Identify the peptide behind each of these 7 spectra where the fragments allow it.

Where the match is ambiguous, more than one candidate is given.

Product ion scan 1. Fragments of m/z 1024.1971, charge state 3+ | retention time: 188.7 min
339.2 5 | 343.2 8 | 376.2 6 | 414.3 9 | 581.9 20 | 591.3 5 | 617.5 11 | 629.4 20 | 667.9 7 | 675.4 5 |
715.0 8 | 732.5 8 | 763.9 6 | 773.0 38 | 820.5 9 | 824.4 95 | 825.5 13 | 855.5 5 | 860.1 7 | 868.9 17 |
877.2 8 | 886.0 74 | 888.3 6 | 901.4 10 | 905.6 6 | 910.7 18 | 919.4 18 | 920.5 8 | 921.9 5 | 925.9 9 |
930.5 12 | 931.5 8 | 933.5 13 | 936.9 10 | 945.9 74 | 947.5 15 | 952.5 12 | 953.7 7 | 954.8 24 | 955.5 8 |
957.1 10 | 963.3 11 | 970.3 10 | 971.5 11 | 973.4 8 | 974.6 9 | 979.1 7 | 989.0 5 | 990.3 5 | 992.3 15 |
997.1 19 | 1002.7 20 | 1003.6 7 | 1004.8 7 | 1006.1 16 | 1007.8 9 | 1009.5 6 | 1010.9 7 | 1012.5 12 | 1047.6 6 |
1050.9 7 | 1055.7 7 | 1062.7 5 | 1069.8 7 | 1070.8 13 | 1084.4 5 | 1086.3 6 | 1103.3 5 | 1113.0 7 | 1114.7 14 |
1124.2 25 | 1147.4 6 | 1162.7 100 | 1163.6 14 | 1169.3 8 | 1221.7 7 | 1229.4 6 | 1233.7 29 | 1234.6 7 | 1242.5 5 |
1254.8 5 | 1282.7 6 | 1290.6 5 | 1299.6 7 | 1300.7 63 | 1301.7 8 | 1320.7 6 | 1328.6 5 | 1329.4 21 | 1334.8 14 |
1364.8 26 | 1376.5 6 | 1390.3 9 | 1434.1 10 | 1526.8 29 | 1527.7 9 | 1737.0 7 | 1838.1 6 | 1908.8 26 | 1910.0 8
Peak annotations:
  343.2 y3
  414.3 b2 or y4
  581.9 y11²⁺
  617.5 y12²⁺
  629.4 b4
  667.9 y13²⁺
  773.0 y15²⁺
  824.4 y8
  825.5 y8 isotope
  855.5 b6
  860.1 b15-H2O²⁺
  868.9 b15²⁺
  877.2 y17-H2O²⁺
  886.0 y17²⁺
  910.7 b16-H2O²⁺
  919.4 b16²⁺
  945.9 b17-H2O²⁺
  952.5 y9
  953.7 y9 isotope
  979.1 y19²⁺
  1009.5 b8-H2O
  1047.6 y10-H2O
  1124.2 b20²⁺
  1162.7 y11
  1163.6 y11 isotope
  1221.7 y24²⁺
  1233.7 y12
  1234.6 y12 isotope
  1282.7 b11-H2O
  1300.7 b11
  1301.7 b11 isotope
  1329.4 y26²⁺ or b24²⁺
  1334.8 y13
  1364.8 b25²⁺
  1526.8 b13
  1527.7 b13 isotope
  1908.8 b17
  1910.0 b17 isotope
Ranking:
1. (+229.16)-ALSQPEDGSGEPEPLTAPLQPEALAPAR | probable, 90%

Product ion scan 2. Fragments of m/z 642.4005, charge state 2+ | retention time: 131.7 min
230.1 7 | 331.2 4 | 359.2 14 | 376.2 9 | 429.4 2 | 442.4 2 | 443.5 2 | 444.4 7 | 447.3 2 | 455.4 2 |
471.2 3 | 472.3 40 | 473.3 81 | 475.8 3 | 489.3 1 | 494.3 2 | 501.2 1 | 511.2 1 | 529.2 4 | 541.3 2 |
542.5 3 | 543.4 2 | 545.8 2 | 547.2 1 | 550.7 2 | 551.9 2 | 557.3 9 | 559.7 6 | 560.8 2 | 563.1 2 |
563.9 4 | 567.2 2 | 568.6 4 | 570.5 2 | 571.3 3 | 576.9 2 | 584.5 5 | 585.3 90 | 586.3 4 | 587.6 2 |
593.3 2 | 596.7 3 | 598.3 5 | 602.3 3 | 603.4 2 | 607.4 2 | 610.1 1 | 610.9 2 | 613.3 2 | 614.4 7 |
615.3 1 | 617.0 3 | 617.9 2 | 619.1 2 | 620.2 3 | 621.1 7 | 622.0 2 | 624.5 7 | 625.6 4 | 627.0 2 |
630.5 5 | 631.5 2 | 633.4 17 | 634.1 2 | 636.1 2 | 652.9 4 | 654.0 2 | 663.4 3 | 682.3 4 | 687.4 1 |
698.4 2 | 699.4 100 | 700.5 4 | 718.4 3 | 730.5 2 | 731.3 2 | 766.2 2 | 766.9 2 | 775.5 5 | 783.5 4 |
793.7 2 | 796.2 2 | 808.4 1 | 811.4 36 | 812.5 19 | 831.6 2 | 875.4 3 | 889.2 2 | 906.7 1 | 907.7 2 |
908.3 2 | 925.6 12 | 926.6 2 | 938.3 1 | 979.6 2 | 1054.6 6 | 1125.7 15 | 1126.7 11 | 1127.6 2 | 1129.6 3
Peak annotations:
  331.2 a1
  359.2 b1
  376.2 y1
  472.3 b2
  473.3 y2
  557.3 a3
  585.3 b3
  586.3 b3 isotope
  602.3 y3
  633.4 precursor-H2O²⁺
  699.4 y4
  700.5 y4 isotope
  783.5 a5
  811.4 b5
  812.5 y5
  925.6 y6
  926.6 y6 isotope
Ranking:
1. (+229.16)-ELLPEPK(+229.16) | secure, 99%

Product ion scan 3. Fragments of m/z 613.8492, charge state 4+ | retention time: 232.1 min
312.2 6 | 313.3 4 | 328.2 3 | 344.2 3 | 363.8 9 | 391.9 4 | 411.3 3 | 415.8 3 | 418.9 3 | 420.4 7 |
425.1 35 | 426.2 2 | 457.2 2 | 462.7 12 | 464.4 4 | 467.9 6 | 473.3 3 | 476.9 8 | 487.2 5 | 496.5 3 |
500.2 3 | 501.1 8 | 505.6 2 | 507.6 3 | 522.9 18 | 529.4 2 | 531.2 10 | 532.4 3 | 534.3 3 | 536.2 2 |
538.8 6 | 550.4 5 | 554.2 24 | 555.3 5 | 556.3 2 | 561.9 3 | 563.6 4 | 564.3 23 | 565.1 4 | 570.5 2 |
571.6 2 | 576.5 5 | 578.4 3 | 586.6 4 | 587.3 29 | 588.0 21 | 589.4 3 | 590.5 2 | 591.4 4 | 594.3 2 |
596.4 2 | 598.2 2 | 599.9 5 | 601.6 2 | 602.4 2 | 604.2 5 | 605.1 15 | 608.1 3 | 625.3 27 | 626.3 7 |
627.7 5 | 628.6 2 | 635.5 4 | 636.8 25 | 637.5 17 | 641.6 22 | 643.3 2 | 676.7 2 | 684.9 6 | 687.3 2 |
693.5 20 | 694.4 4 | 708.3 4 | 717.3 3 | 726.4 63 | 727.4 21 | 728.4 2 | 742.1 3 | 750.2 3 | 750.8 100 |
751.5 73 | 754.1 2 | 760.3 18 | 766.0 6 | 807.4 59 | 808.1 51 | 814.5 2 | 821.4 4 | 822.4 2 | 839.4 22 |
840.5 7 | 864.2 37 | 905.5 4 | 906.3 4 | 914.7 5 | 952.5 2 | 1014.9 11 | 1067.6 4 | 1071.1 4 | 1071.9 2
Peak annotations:
  312.2 y2
  363.8 y6²⁺
  425.1 y3
  426.2 y3 isotope
  522.9 b6²⁺
  531.2 b3
  532.4 b3 isotope
  534.3 y9²⁺
  554.2 y4
  555.3 y4 isotope
  587.3 b7²⁺
  625.3 y5
  626.3 y5 isotope
  636.8 b8²⁺
  641.6 y15³⁺
  687.3 b5
  693.5 b9²⁺
  708.3 y6-H2O
  726.4 y6
  727.4 y6 isotope
  750.8 b10²⁺
  760.3 b17³⁺
  807.4 b11²⁺
  821.4 y7-H2O
  839.4 y7
  840.5 y7 isotope
  864.2 b12²⁺
  952.5 y8
  1014.9 b15²⁺
Ranking:
1. (+229.16)-GEDGVK(+229.16)EVLDILTAELHR | secure, 99%

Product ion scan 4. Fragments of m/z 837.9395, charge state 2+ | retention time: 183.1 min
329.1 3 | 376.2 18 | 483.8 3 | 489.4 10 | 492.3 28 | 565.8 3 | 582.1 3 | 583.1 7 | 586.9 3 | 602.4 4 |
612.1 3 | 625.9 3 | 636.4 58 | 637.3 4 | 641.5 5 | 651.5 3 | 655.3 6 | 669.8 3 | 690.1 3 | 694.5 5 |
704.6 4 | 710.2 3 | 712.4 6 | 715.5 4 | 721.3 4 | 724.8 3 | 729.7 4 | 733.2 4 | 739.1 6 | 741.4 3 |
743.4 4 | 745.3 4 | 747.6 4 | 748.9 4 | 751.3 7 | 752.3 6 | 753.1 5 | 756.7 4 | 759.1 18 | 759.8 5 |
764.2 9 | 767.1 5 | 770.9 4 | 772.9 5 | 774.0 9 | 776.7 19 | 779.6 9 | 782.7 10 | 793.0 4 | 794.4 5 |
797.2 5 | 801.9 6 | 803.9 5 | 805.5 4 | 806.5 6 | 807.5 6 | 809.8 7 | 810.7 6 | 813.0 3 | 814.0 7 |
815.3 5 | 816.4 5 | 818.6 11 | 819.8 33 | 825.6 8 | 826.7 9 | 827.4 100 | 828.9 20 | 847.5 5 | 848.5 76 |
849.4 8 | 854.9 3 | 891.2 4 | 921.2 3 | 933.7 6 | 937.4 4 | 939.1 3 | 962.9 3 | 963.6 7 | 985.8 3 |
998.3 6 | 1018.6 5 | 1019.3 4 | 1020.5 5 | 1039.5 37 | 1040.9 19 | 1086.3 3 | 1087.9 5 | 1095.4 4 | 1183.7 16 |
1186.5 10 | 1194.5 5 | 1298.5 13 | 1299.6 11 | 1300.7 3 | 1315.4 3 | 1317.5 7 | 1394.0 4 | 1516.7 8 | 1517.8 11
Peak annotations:
  376.2 y1
  489.4 y2
  492.3 b2
  636.4 y3
  655.3 b3
  712.4 b4
  827.4 b5
  828.9 precursor-H2O²⁺
  848.5 y5
  849.4 y5 isotope
  963.6 y6
  1020.5 y7
  1039.5 b7
  1183.7 y8
  1186.5 b8
  1298.5 y9
Ranking:
1. (+229.16)-FDYGDPDFIK(+229.16) | secure, 99%

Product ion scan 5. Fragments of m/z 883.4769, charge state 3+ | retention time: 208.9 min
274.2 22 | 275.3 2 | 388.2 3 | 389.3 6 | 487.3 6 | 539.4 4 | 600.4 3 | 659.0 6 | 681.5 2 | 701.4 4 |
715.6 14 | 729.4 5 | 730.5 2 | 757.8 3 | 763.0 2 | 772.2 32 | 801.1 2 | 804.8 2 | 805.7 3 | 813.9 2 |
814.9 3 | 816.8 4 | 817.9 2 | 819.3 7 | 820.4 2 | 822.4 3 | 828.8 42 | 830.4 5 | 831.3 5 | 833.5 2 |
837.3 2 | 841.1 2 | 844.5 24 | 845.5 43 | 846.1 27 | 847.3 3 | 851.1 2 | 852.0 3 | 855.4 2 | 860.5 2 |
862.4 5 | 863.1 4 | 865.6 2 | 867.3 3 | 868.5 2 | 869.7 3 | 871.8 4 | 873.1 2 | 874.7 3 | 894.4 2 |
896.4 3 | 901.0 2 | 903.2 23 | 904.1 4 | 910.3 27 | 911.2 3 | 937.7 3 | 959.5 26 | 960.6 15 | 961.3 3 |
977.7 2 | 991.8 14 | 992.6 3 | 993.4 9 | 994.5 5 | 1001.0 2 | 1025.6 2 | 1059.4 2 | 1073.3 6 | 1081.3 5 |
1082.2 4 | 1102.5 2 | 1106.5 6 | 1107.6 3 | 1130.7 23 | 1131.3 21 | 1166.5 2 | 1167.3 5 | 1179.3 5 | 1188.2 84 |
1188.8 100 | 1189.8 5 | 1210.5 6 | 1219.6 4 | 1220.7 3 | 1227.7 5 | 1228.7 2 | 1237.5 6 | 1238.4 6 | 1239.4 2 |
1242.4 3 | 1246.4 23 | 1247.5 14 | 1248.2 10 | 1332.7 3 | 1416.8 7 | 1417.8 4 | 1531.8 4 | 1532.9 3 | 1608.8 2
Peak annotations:
  274.2 y2
  388.2 b2
  389.3 y3
  600.4 b4
  715.6 b9²⁺
  729.4 b5
  730.5 b5 isotope
  772.2 b10²⁺
  828.8 b11²⁺
  830.4 y6
  844.5 b6
  845.5 y11²⁺
  903.2 y12²⁺
  910.3 b12²⁺
  959.5 b7
  991.8 b13²⁺
  993.4 y7
  994.5 y7 isotope
  1106.5 y8
  1107.6 y8 isotope
  1130.7 b15²⁺
  1131.3 y16²⁺
  1188.2 b16²⁺
  1219.6 y9
  1220.7 y9 isotope
  1332.7 y10
Ranking:
1. (+229.16)-SAVLEDDK(+229.16)LLLYYYDDVR | secure, 99%

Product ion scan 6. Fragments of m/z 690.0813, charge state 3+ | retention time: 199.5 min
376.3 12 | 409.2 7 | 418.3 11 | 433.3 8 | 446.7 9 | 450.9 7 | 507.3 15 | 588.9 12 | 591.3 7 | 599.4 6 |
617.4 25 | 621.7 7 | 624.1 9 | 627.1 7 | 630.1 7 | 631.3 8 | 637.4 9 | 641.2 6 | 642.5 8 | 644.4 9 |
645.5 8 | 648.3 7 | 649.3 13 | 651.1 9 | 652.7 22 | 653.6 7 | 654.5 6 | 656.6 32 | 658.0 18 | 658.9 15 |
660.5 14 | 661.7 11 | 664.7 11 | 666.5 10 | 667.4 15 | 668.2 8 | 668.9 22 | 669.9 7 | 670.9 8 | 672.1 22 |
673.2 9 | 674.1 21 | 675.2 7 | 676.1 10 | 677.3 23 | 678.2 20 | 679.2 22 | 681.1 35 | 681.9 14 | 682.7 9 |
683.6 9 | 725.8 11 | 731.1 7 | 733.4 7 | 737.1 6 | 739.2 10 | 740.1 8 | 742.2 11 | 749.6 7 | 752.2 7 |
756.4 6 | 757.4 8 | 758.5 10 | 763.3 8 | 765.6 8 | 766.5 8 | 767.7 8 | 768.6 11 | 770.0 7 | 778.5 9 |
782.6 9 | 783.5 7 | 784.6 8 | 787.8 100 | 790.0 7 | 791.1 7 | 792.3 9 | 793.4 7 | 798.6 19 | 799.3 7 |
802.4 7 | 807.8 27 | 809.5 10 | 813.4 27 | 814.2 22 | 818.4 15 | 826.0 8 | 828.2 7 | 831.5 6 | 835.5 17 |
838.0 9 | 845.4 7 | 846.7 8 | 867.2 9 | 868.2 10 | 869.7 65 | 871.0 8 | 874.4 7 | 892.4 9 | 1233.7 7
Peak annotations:
  376.3 y1
  418.3 y6²⁺
  433.3 y2
  446.7 y7²⁺
  507.3 b7²⁺
  588.9 b8²⁺
  591.3 y4
  617.4 b9²⁺
  818.4 b13²⁺ or y6-NH3
  835.5 y6
  892.4 y7
  1233.7 b9
Ranking:
1. (+229.16)-HIPPLLIYGPFGTGK(+229.16) | secure, 99%

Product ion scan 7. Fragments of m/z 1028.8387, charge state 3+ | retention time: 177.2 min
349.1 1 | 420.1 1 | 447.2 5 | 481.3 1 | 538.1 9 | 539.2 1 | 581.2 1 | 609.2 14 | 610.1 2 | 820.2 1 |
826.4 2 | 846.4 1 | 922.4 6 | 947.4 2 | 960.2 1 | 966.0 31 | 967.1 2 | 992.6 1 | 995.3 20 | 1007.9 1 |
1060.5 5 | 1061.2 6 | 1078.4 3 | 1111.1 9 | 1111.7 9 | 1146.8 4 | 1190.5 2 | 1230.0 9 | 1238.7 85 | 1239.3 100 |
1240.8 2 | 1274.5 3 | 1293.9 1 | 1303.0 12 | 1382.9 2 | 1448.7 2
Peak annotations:
  538.1 b4
  539.2 b4 isotope
  609.2 b5
  610.1 b5 isotope
  826.4 y19³⁺
  922.4 y22³⁺
  995.3 y14²⁺
  1078.4 b10-H2O
  1111.1 y16²⁺
  1146.8 y17²⁺
  1230.0 y19-H2O²⁺ or y19-NH3²⁺
  1238.7 y19²⁺
  1274.5 y20²⁺
  1303.0 y21²⁺
  1382.9 y22²⁺
Ranking:
1. (+42.01)-MM(+15.99)C(+57.02)GAPSATMPATTETQEIADK(+229.16)VK(+229.16) | uncertain, 45%
2. (+42.01)-M(+15.99)MC(+57.02)GAPSATMPATTETQEIADK(+229.16)VK(+229.16) | uncertain, 40%
The fragments leave the site open.

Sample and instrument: The origin of the sample is Rattus norvegicus. Conditions of this sample: strain: Han Wistar (RjHan:WI); time: 12 weeks on diet; diet: CDAA and CSAA animals mixed in one TMT plex. Proteins were digested with trypsin. Setup: Orbitrap Fusion Lumos, CID. The fragment scans are low resolution (about ±0.5 m/z).